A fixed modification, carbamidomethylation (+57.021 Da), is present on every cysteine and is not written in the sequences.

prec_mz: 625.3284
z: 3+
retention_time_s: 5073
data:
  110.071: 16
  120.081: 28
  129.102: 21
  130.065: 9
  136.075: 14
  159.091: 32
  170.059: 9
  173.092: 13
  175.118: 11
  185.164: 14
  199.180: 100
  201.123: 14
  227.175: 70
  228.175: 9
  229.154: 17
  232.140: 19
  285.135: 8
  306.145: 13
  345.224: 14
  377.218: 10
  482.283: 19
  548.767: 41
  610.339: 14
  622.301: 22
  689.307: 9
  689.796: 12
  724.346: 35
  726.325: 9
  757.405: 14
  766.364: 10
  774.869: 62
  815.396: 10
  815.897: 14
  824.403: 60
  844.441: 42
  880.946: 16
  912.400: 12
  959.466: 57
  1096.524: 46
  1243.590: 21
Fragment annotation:
| m/z | ion |
|---|---|
| 175.12 | y1 +R |
| 232.14 | y2 +G |
| 345.22 | y3 +L |
| 482.28 | y4 +H |
| 610.34 | y5 +Q |
| 757.41 | y6 +F |
| 844.44 | y7 +S |
| 959.47 | y8 +D |
| 1096.52 | y9 +H |
| 548.77 | y9(2+) |
| 1243.59 | y10 +F |
| 622.30 | y10(2+) |
| 724.35 | y12(2+) +GF |
| 774.87 | y13(2+) +T |
| 824.40 | y14(2+) +V |
| 880.95 | y15(2+) +L |
| 227.18 | b2 +IL |
| 815.40 | y14-H2O(2+) |
| 815.90 | y14-NH3(2+) |
| 199.18 | a2 |
| 201.12 | internal VT |
| 285.14 | internal FH |
| 306.15 | internal TGF |
| 110.07 | immonium H |
| 120.08 | immonium F |
Putative peptide: ILVTGFFHDSFQHLGR [0.99]
Precursor error: -0.1 ppm
Matched intensity: 79%
Backbone bonds with an ion: 14 of 15
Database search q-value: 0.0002
Measured neutral mass: 1872.963 Da
Order taken from the database: G5-F6

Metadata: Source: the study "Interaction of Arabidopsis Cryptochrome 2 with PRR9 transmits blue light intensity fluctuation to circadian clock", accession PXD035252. Sample origin: Arabidopsis thaliana. Conditions of this sample: genotype: PRR9:PRR9-GFP transgenic; material: seedlings; treatment: blue light 40 µmol m-2 s-1; time: 5 h blue light from ZT0 (ZT5); medium: MS medium with 3% sucrose; extract: GFP-Trap immunoprecipitation of PRR9-GFP, on-bead trypsin digest. Digestion enzyme: trypsin. Precursors were fragmented using HCD; instrument: Orbitrap Fusion Lumos.